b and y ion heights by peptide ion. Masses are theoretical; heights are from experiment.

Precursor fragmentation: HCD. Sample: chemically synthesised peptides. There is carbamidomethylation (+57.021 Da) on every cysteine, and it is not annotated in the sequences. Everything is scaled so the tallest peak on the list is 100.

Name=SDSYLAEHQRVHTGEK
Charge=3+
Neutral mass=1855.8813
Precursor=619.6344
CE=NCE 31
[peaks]
(147.113;21) (y1)
(203.066;35) (b2)
(290.098;19) (b3)
(333.177;8) (y3)
(434.225;18) (y4)
(477.759;6) (y8²⁺)
(546.289;30) (y9²⁺)
(571.283;9) (y5)
(610.810;40) (y10²⁺)
(646.329;90) (y11²⁺)
(702.871;100) (y12²⁺)
(784.402;50) (y13²⁺)
(826.453;3) (y7)
(827.918;79) (y14²⁺)
(885.432;12) (y15²⁺)
(954.512;6) (y8)

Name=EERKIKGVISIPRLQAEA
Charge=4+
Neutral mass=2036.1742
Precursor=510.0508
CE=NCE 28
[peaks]
(219.098;2) (y2)
(290.135;1) (y3)
(328.690;1) (b5²⁺)
(380.896;1) (b10³⁺)
(392.737;6) (b6²⁺)
(415.194;1) (b3)
(418.591;1) (b11³⁺)
(421.248;1) (b7²⁺)
(470.782;11) (b8²⁺)
(502.975;3) (b13³⁺)
(527.324;19) (b9²⁺)
(540.670;3) (b14³⁺)
(543.289;1) (b4)
(549.319;1) (y10²⁺)
(570.840;45) (b10²⁺)
(583.356;54) (b15³⁺)
(607.035;100) (b16³⁺)
(627.382;29) (b11²⁺)
(650.049;89) (b17³⁺)
(656.373;1) (b5)
(784.431;8) (y7)
(874.531;3) (b15²⁺)
(910.049;2) (b16²⁺)
(940.557;1) (b8)
(1053.641;1) (b9)

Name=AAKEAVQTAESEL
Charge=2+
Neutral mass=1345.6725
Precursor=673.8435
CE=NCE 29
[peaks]
(132.102;36) (y1)
(143.081;10) (b2)
(261.145;26) (y2)
(271.176;11) (b3)
(348.177;47) (y3)
(349.695;9) (b7²⁺)
(400.219;48) (b4)
(435.738;17) (b9²⁺)
(471.256;51) (b5)
(477.219;17) (y4)
(500.259;21) (b10²⁺)
(543.775;12) (b11²⁺)
(548.256;9) (y5)
(570.325;100) (b6)
(608.296;8) (b12²⁺)
(649.304;14) (y6)
(698.383;63) (b7)
(777.362;20) (y7)
(799.431;38) (b8)
(870.468;40) (b9)
(999.511;61) (b10)
(1086.543;34) (b11)
(1204.606;7) (y11)
(1215.585;23) (b12)

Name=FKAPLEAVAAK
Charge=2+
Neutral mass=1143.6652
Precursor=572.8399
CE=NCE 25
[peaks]
(147.113;4) (y1)
(218.150;3) (y2)
(276.171;100) (b2)
(289.187;5) (y3)
(347.208;56) (b3)
(351.213;1) (y7²⁺)
(379.216;1) (b7²⁺)
(388.255;2) (y4)
(399.740;6) (y8²⁺)
(428.750;1) (b8²⁺)
(435.258;8) (y9²⁺)
(444.261;1) (b4)
(459.293;4) (y5)
(464.269;1) (b9²⁺)
(499.306;21) (y10²⁺)
(557.345;1) (b5)
(588.335;3) (y6)
(686.387;1) (b6)
(701.419;2) (y7)
(757.424;1) (b7)
(798.472;86) (y8)
(856.493;1) (b8)
(869.509;94) (y9)
(927.530;2) (b9)
(997.604;1) (y10)
(998.567;2) (b10)

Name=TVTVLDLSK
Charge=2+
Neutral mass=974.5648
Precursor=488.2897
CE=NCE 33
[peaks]
(147.113;11) (y1)
(201.123;55) (b2)
(234.145;12) (y2)
(302.171;7) (b3)
(347.229;14) (y3)
(401.239;3) (b4)
(462.256;11) (y4)
(575.340;29) (y5)
(629.350;2) (b6)
(674.408;14) (y6)
(775.456;100) (y7)

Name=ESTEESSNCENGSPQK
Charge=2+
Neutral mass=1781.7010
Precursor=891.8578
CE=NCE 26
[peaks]
(147.113;14) (y1)
(217.082;3) (b2)
(275.171;5) (y2)
(318.130;5) (b3)
(372.224;100) (y3)
(447.172;16) (b4)
(459.256;16) (y4)
(516.278;22) (y5)
(576.215;17) (b5)
(604.254;2) (y11²⁺)
(630.321;20) (y6)
(663.247;6) (b6)
(668.775;4) (y12²⁺)
(733.297;5) (y13²⁺)
(750.279;3) (b7)
(759.363;11) (y7)
(783.820;13) (y14²⁺)
(827.336;3) (y15²⁺)
(864.322;3) (b8)
(919.394;22) (y8)
(1024.352;3) (b9)
(1033.437;23) (y9)
(1120.469;30) (y10)
(1153.395;3) (b10)
(1207.501;50) (y11)
(1267.438;2) (b11)
(1324.459;2) (b12)
(1336.543;23) (y12)
(1411.491;8) (b13)
(1465.586;6) (y13)
(1636.603;2) (b15)

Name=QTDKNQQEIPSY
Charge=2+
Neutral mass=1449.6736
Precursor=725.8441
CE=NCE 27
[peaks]
(182.081;2) (y1)
(230.114;1) (b2)
(269.113;13) (y2)
(345.140;1) (b3)
(358.172;1) (b6²⁺)
(366.166;100) (y3)
(422.201;1) (b7²⁺)
(473.235;1) (b4)
(479.250;5) (y4)
(486.723;7) (b8²⁺)
(543.265;2) (b9²⁺)
(587.278;1) (b5)
(591.791;1) (b10²⁺)
(715.337;3) (b6)
(843.396;2) (b7)
(972.438;7) (b8)
(1085.522;24) (b9)
(1106.548;1) (y9)
(1221.575;1) (y10)

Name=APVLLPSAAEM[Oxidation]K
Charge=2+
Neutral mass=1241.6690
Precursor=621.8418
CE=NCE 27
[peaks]
(147.113;27) (y1)
(169.097;35) (b2)
(268.166;33) (b3)
(294.148;7) (y2)
(375.179;4) (y7²⁺)
(381.250;42) (b4)
(494.334;35) (b5)
(586.323;19) (y11²⁺)
(749.350;100) (y7)
(862.434;28) (y8)
(975.518;21) (y9)
(1074.586;7) (y10)

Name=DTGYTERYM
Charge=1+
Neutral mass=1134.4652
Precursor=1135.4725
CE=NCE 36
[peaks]
(150.058;1) (y1)
(217.082;5) (b2)
(274.103;10) (b3)
(313.122;11) (y2)
(437.167;10) (b4)
(469.223;36) (y3)
(538.214;12) (b5)
(598.265;8) (y4)
(667.257;5) (b6)
(699.313;4) (y5)
(823.358;26) (b7)
(862.376;2) (y6)
(919.398;6) (y7)
(986.421;6) (b8)
(1020.445;100) (y8)

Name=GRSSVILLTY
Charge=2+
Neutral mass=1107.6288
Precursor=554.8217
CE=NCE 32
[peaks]
(182.081;53) (y1)
(283.129;53) (y2)
(300.677;2) (b6²⁺)
(357.219;7) (b7²⁺)
(464.285;10) (b9²⁺)
(487.262;10) (b5)
(600.346;44) (b6)
(713.430;100) (b7)
(826.515;72) (b8)
(927.562;14) (b9)

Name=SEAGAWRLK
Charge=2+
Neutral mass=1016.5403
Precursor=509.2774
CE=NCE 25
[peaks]
(147.113;8) (y1)
(217.082;79) (b2)
(260.197;4) (y2)
(288.119;19) (b3)
(337.211;2) (y5²⁺)
(345.140;6) (b4)
(365.722;8) (y6²⁺)
(379.683;2) (b7²⁺)
(401.240;100) (y7²⁺)
(416.178;5) (b5)
(416.298;7) (y3)
(436.225;1) (b8²⁺)
(465.761;14) (y8²⁺)
(602.257;1) (b6)
(602.377;26) (y4)
(673.414;12) (y5)
(730.436;51) (y6)
(758.358;5) (b7)
(801.473;77) (y7)
(871.442;6) (b8)
(930.516;1) (y8)